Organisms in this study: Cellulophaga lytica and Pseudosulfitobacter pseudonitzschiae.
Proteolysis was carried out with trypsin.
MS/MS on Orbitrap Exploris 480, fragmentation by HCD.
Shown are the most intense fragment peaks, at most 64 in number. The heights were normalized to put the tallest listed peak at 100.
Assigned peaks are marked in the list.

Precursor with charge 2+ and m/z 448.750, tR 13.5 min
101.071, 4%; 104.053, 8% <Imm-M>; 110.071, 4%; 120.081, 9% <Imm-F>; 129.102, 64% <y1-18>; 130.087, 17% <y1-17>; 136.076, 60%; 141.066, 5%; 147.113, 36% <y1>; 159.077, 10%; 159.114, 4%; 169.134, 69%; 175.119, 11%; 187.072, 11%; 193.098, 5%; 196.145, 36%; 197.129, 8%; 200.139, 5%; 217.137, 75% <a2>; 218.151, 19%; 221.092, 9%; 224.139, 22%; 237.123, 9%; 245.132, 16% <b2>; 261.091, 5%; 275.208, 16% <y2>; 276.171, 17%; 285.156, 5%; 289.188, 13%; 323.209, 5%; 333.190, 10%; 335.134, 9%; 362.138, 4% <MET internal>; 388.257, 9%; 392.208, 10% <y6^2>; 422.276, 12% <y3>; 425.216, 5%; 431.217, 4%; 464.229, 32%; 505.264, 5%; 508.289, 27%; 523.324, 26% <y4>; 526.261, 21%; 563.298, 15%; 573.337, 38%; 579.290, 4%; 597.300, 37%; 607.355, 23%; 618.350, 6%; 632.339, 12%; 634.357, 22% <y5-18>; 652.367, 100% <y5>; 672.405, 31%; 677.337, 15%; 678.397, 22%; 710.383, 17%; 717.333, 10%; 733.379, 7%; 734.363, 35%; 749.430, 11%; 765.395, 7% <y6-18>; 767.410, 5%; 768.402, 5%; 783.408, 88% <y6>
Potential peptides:
1. LMETFKK, 99%
Elemental formula: C41H69N9O11S
Calculated mass: 895.4837 Da
Backbone bonds with an ion: 6 of 6
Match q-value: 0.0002
Protein match: Inosine/uridine-preferring nucleoside hydrolase (Celly_1373, F0RHT6)
Protein positions: 351-357
Residues the ladder does not order: none
Looks chimeric with: YGNVMASR/2 at m/z 449.22, with 175.119 is y1, 221.092 is b2, 333.190 is y3, 335.134 is b3, 464.229 is y4, 563.298 is y5, 677.337 is y6, 734.363 is y7